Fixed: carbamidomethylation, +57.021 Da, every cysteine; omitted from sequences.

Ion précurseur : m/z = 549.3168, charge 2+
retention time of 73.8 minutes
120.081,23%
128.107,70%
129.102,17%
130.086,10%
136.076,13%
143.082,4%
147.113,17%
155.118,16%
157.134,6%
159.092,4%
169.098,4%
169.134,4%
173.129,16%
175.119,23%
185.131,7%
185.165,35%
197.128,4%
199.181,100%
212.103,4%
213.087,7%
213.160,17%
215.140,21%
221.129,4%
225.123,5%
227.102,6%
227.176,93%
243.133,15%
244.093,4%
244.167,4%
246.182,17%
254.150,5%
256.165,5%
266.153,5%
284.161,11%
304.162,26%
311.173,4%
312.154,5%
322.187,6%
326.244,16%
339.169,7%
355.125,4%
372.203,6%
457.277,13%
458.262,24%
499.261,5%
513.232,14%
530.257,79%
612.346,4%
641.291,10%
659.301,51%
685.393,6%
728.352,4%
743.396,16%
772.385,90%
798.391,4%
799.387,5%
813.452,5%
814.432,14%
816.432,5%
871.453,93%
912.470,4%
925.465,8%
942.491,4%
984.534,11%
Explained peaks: y1 +R (175.12); y2 +E (304.16); y4 +PE (530.26); y5 +E (659.30); y6 +I (772.39); y7 +V (871.45); y8 +L (984.53); b2 +LL (227.18); b3 +V (326.24); y4-NH3 (513.23); y5-H2O (641.29); a2 (199.18); internal LV-CO (185.17); internal LV (213.16); internal IE-CO (215.14); internal IE-H2O (225.12); internal EP (227.10); internal IE (243.13)
Match: LLVIEPEER
How sure: confident, 99%
Modified residues: none; Elemental formula: C49H84N12O16; Monoisotopic mass: 1096.6128 Da; Mass error: +5.7 ppm; Explained intensity: 62%; Backbone bonds with an ion: 7 of 8; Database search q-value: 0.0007; Measured neutral mass: 1096.619 Da; Order not shown by the fragments: P6-E7

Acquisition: Sample: Bombyx mori. Sample conditions: material: whole animal; time: egg, freshly laid (white); stage: egg. Protease for the digest: trypsin. Fragmentation by HCD; spectra measured on Orbitrap Exploris 480.